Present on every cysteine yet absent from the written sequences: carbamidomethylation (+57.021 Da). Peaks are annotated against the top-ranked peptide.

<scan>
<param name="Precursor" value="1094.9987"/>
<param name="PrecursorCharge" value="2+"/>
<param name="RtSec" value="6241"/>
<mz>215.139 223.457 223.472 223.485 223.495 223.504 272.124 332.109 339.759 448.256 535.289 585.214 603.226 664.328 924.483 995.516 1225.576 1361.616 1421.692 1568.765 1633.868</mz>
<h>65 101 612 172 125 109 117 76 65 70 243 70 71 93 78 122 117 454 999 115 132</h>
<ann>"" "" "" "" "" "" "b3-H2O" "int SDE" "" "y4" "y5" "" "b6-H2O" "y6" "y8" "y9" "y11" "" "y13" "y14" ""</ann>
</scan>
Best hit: STTSDEFPVDDAFLESFGPK
Confidence: 90%
Calculated mass: 2187.9848 Da
Backbone bonds with an ion: 8 of 19
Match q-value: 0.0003
Source protein: Protein PLASTID TRANSCRIPTIONALLY ACTIVE 10 (KK1_008731, A0A151TR43)

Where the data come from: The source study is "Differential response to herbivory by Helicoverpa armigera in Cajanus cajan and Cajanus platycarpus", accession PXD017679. Sample from Cajanus cajan. Recorded for this sample: material: leaf. Protease for the digest: trypsin. Instrument | Q Exactive HF.